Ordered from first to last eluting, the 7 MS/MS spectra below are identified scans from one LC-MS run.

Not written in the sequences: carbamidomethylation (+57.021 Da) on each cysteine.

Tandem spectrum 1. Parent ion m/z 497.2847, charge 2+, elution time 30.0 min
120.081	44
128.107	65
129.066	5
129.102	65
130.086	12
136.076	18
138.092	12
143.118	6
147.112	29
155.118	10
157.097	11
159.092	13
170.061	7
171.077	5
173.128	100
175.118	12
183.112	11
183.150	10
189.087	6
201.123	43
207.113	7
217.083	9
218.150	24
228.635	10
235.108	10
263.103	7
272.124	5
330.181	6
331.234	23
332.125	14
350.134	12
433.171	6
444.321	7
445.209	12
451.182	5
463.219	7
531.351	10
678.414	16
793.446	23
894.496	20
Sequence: VTDFSILAK
Confidence: high, 99%
Formula: C46H76N10O14
Matched intensity: 72%
Peak identities:
  147.112 y1+
  218.150 y2+
  331.234 y3+
  444.321 y4+
  531.351 y5+
  678.414 y6+
  793.446 y7+
  894.496 y8+
  201.123 b2+
  463.219 b4+
  129.102 y1-H2O+
  130.086 y1-NH3+
  183.112 b2-H2O+
  445.209 b4-H2O+
  173.128 a2+
  189.087 internal TD-CO
  207.113 internal FS-CO
  217.083 internal TD
  235.108 internal FS
  263.103 internal DF
  332.125 internal DFS-H2O
  350.134 internal DFS
  451.182 internal TDFS
  120.081 F immonium

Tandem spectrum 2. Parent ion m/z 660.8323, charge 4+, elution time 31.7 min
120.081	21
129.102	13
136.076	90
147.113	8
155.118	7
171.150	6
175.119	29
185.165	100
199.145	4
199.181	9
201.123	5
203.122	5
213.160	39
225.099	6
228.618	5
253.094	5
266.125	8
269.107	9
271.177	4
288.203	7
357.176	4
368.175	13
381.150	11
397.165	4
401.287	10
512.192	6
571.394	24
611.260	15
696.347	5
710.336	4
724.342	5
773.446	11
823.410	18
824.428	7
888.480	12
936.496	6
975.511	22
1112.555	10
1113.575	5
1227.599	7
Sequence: IVVMHQDIYGSGLDHSDSDGIILR
Confidence: high, 99%
Formula: C114H182N32O38S
Matched intensity: 79%
Peak identities:
  175.119 y1+
  288.203 y2+
  401.287 y3+
  571.394 y5+
  773.446 y7+
  888.480 y8+
  975.511 y9+
  1227.599 y11+
  213.160 b2+
  823.410 b7+
  936.496 b8+
  271.177 y2-NH3+
  185.165 a2+
  171.150 internal VV-CO
  199.145 internal VV
  225.099 internal HS
  253.094 internal DH
  266.125 internal HQ
  269.107 internal MH
  357.176 internal QDI
  368.175 internal VMH
  381.150 internal HQD
  397.165 internal MHQ
  512.192 internal MHQD
  136.076 Y immonium

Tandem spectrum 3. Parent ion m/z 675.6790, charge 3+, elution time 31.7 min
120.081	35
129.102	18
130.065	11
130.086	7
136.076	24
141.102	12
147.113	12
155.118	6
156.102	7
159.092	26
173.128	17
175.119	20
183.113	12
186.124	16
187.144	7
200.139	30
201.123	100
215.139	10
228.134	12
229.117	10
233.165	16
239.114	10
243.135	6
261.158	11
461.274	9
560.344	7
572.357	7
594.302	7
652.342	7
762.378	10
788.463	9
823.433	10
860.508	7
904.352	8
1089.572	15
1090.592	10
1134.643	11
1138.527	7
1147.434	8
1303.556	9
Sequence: VLDHLEESANEDLVSLGGK
Confidence: fairly high, 85%
Formula: C86H141N23O33
Matched intensity: 15%
Peak identities:
  147.113 y1+
  261.158 y3+
  461.274 y5+
  560.344 y6+
  788.463 y8+
  129.102 y1-H2O+
  130.086 y1-NH3+
  186.124 y2-H2O+

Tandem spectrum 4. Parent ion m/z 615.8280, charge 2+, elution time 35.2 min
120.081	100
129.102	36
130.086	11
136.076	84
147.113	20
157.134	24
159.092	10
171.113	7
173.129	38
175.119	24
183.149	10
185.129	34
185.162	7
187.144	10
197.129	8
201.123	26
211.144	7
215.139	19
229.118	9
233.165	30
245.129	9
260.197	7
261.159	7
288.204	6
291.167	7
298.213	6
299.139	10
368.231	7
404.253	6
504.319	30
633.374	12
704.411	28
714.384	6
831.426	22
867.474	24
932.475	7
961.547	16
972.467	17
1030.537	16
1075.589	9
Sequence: SLYYATFPIR
Confidence: high, 99%
Formula: C60H87N13O15
Matched intensity: 51%
Peak identities:
  175.119 y1+
  288.204 y2+
  633.374 y5+
  704.411 y6+
  867.474 y7+
  1030.537 y8+
  201.123 b2+
  368.231 y3-NH3+
  173.129 a2+
  183.149 internal PI-CO
  211.144 internal PI
  245.129 internal FP
  120.081 F immonium
  136.076 Y immonium

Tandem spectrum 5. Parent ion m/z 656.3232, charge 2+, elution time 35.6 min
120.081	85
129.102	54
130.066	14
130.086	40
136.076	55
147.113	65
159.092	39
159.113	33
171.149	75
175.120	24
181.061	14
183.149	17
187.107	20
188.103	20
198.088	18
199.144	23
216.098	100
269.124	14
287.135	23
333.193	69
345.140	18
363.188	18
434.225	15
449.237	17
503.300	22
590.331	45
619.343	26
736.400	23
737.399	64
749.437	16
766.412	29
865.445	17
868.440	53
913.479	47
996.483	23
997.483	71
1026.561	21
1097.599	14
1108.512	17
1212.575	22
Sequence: VSQEMFSGIWK
Confidence: high, 99%
Formula: C60H90N14O17S
Matched intensity: 62%
Peak identities:
  147.113 y1+
  333.193 y2+
  503.300 y4+
  590.331 y5+
  737.399 y6+
  868.440 y7+
  997.483 y8+
  1212.575 y10+
  187.107 b2+
  129.102 y1-H2O+
  130.086 y1-NH3+
  1108.512 y9-NH3+
  159.113 a2+
  188.103 internal SQ-CO
  198.088 internal SQ-H2O
  216.098 internal SQ
  345.140 internal SQE
  120.081 F immonium
  159.092 W immonium

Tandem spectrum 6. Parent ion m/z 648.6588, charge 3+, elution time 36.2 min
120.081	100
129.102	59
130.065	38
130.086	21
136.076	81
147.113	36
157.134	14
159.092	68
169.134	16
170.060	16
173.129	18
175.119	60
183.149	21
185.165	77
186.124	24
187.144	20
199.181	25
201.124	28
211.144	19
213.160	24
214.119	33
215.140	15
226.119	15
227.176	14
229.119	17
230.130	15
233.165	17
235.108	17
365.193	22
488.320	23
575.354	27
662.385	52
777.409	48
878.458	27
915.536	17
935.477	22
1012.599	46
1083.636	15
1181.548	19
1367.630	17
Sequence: LVNLHWGDMTDSSSLIR
Confidence: high, 99%
Formula: C84H134N24O27S
Matched intensity: 39%
Peak identities:
  175.119 y1+
  488.320 y4+
  575.354 y5+
  662.385 y6+
  777.409 y7+
  878.458 y8+
  1181.548 y11+
  1367.630 y12+
  213.160 b2+
  935.477 b8+
  185.165 a2+
  365.193 internal NLH
  159.092 W immonium

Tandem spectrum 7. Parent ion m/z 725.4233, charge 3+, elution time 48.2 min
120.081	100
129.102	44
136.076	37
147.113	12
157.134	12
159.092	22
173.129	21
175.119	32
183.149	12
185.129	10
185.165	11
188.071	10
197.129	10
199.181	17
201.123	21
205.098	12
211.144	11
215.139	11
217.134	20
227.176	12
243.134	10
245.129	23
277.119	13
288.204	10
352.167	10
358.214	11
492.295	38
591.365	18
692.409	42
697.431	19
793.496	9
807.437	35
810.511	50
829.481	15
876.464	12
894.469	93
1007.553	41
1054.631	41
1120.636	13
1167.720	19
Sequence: KVIIENLPFLLSDTVGFIR
Confidence: high, 99%
Formula: C103H168N24O27
Matched intensity: 76%
Peak identities:
  175.119 y1+
  288.204 y2+
  492.295 y4+
  591.365 y5+
  692.409 y6+
  807.437 y7+
  894.469 y8+
  1007.553 y9+
  1120.636 y10+
  697.431 b6+
  810.511 b7+
  1054.631 b9+
  1167.720 b10+
  876.464 y8-H2O+
  211.144 b2-NH3+
  173.129 internal LS-CO
  199.181 internal II-CO
  201.123 internal LS
  205.098 internal GF
  215.139 internal IE-CO
  217.134 internal PF-CO
  227.176 internal II
  243.134 internal IE
  245.129 internal PF
  358.214 internal LPF
  120.081 F immonium

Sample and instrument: Digest: trypsin. Recorded with HCD fragmentation (instrument: Q Exactive HF).